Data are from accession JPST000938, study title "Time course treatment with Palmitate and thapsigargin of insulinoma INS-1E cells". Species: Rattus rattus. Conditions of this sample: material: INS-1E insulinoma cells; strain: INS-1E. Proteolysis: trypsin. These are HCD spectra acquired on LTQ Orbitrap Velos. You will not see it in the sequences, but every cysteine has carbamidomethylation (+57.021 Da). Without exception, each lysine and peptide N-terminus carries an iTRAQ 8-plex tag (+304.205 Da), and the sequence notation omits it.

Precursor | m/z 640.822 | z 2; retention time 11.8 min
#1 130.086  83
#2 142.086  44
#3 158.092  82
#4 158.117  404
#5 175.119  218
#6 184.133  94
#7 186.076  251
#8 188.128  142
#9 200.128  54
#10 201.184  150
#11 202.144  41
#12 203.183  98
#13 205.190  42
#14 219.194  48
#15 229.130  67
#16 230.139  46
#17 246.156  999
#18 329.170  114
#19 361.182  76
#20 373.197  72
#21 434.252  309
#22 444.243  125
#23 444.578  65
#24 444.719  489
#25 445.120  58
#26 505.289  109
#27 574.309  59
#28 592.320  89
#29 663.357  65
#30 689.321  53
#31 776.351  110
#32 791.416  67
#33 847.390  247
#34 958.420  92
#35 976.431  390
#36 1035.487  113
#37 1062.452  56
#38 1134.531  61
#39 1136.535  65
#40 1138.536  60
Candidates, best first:
#1 EASAQEDAR	firm
PTMs: only the fixed ones | Elemental formula: C44[13C]7H85N16[15N]O21 | Matched intensity: 46% | Bonds covered: 8 of 8 | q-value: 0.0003
Assigned peaks: {"175.119": "y1", "246.156": "y2", "361.182": "y3", "689.321": "y6", "776.351": "y7", "847.390": "y8", "434.252": "b1", "505.289": "b2", "592.320": "b3", "663.357": "b4", "791.416": "b5", "1035.487": "b7", "158.092": "y1-NH3", "229.130": "y2-NH3", "574.309": "b3-H2O"}